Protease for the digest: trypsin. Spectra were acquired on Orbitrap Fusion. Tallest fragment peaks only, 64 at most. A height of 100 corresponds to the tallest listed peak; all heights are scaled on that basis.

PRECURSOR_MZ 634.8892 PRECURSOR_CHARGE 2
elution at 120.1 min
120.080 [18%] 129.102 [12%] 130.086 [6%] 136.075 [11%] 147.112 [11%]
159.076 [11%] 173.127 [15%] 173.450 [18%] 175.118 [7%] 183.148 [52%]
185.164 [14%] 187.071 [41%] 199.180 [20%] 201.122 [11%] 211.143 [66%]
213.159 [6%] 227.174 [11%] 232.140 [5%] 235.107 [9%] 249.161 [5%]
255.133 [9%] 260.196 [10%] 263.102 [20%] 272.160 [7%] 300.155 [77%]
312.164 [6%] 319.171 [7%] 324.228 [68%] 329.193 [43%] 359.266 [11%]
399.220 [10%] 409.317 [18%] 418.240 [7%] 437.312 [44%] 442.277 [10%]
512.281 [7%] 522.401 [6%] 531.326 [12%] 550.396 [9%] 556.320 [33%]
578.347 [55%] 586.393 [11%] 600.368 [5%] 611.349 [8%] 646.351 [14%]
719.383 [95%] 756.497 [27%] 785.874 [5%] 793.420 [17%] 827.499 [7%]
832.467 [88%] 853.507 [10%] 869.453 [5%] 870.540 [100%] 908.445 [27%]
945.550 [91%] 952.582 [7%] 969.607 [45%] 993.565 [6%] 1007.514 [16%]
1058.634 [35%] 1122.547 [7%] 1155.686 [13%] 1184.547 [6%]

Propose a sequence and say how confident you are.
1. IPILLYNIPGR	very high, 99%

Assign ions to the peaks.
{"136.08": "imm Y", "175.12": "y1+", "183.15": "a2+", "199.18": "internal IL-CO", "211.14": "b2+", "227.17": "internal IL", "232.14": "y2+", "312.16": "y3-NH3+", "324.23": "b3+", "329.19": "y3+", "409.32": "a4+", "437.31": "b4+", "442.28": "y4+", "522.40": "a5+", "550.40": "b5+", "556.32": "y5+", "578.35": "y10++", "719.38": "y6+", "827.50": "b7+", "832.47": "y7+", "945.55": "y8+", "1058.63": "y9+", "1155.69": "y10+"}
Apparently also in the isolation window: FDVDFDLVSGR/2 at m/z 635.31, with b2+ 263.10, y3+ 319.17, y4+ 418.24, y5+ 531.33, y6+ 646.35, y7+ 793.42, y8+ 908.45, y9+ 1007.51, y10+ 1122.55